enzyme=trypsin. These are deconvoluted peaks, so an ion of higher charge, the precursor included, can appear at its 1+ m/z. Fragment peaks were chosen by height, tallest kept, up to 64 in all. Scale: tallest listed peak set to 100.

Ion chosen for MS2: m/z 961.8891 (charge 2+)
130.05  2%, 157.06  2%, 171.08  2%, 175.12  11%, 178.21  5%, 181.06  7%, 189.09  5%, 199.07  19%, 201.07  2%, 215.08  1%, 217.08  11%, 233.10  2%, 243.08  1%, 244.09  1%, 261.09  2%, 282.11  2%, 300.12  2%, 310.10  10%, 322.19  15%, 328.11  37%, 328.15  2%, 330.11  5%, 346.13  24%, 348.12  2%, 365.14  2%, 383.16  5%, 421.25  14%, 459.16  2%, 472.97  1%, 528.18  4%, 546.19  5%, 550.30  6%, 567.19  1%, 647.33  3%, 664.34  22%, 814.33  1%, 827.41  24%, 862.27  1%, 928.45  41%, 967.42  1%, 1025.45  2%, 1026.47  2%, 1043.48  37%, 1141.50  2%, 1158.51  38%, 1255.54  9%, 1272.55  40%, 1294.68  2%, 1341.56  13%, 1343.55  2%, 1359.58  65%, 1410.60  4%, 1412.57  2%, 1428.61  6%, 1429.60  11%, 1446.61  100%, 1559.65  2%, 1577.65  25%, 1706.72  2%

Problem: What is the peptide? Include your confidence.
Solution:
1) ESEMSSNDDTYNEVFR: very high

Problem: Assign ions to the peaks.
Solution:
y1	175.12
a2	189.09
b2-H2O	199.07
b2	217.08
EM-CO internal	233.10
EM-H2O internal	243.08
EM internal	261.09
y2	322.19
b3-H2O	328.11
SEM-H2O internal	330.11
b3	346.13
SEM internal	348.12
y3	421.25
b4-H2O	459.16
b5-H2O	546.19
y4	550.30
y5	664.34
y6	827.41
y7	928.45
y8	1043.48
y9	1158.51
y10	1272.55
y11-H2O	1341.56
y11	1359.58
y12-H2O	1428.61
y12-NH3	1429.60
y12	1446.61
y13-H2O	1559.65
y13	1577.65